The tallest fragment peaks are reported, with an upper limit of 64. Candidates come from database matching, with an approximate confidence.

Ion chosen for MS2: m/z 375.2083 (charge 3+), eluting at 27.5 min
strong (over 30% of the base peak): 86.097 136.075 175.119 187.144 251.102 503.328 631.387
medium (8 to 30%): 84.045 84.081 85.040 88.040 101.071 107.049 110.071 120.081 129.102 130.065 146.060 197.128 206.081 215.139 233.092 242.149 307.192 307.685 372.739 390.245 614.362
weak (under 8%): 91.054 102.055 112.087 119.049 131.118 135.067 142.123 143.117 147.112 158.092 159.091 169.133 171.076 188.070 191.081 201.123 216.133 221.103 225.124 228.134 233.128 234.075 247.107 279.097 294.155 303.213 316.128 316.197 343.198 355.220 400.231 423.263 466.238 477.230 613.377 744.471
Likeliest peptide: DYTIQLSKR
Conf.: 0.99
Modifications: none; Molecular formula: C49H82N14O16; Monoisotopic mass: 1122.6033 Da; Matched intensity: 76%; Backbone bonds with an ion: 7 of 8; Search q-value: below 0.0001; From protein: 60S ribosomal protein L31 (PTTT1_LOCUS38101, A0A8J9TTG2); Position in protein: 14-22; Neutral mass: 1122.603 Da; Residues the ladder does not order: D1-Y2
Peak assignments: 84.045 (immonium Q-NH3), 84.081 (immonium K-NH3), 86.097 (immonium L/I), 88.040 (a1+), 101.071 (immonium Q), 112.087 (immonium R-NH3), 136.075 (immonium Y), 158.092 (y1-NH3+), 175.119 (y1+), 187.144 (int(TI-CO)), 197.128 (int(TI-H2O)), 201.123 (int(LS)), 215.139 (int(TI)), 216.133 (int(SK)), 242.149 (int(IQ)), 251.102 (a2+), 279.097 (b2+), 303.213 (y2+), 307.192 (y5-H2O++), 307.685 (y5-NH3++), 316.197 (y5++), 343.198 (int(TIQ)), 372.739 (y6++), 390.245 (y3+), 423.263 (y7++), 503.328 (y4+), 613.377 (y5-H2O+), 614.362 (y5-NH3+), 631.387 (y5+), 744.471 (y6+)

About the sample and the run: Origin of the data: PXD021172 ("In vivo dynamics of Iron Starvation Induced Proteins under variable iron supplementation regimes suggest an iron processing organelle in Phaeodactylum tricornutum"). The sample originates from Phaeodactylum tricornutum. Conditions of this sample: material: cells. Protease used: trypsin. For these measurements the instrument was Q Exactive Plus.